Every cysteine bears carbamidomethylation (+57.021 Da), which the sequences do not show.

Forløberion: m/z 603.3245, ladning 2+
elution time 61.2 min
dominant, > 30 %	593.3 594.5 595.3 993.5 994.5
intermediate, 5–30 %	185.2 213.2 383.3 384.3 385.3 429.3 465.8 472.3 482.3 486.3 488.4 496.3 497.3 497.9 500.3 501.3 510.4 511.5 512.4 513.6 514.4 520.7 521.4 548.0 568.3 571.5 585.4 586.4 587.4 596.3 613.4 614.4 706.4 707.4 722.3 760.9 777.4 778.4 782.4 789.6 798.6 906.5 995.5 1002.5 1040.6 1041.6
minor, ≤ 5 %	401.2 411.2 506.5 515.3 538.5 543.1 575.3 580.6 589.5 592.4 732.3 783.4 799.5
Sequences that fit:
* LVSEALPKDSF - 99%
PTMs: none
Calculated monoisotopic mass: 1204.6340 Da
Intensity explained: 47%
Neutral mass: 1204.634 Da
Cleavage: one end was not made by the enzyme
Order taken from the database: L1-V2, K8-S10
Assignments: 496.3 is y(4); 593.3 is y(5) +P; 706.4 is y(6) +L; 777.4 is y(7) +A; 906.5 is y(8) +E; 993.5 is y(9) +S; 213.2 is b(2) +LV; 429.3 is b(4) +SE; 500.3 is b(5) +A; 613.4 is b(6) +L; 1040.6 is b(10); 575.3 is y(5)-H2O; 411.2 is b(4)-H2O; 482.3 is b(5)-H2O; 185.2 is a(2); 401.2 is a(4); 472.3 is a(5); 594.5 is p-H2O^2+; 707.4 is y(6) isotope

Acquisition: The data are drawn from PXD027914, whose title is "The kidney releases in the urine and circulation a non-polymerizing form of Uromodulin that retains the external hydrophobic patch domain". The sample material stems from Homo sapiens. Conditions of this sample: method: Orbitrap Fusion Lumos, chymotrypsin digest, CID. Proteolytic enzyme: chymotrypsin. Fragmentation technique: CID. Fragment m/z values are accurate only to about 0.5.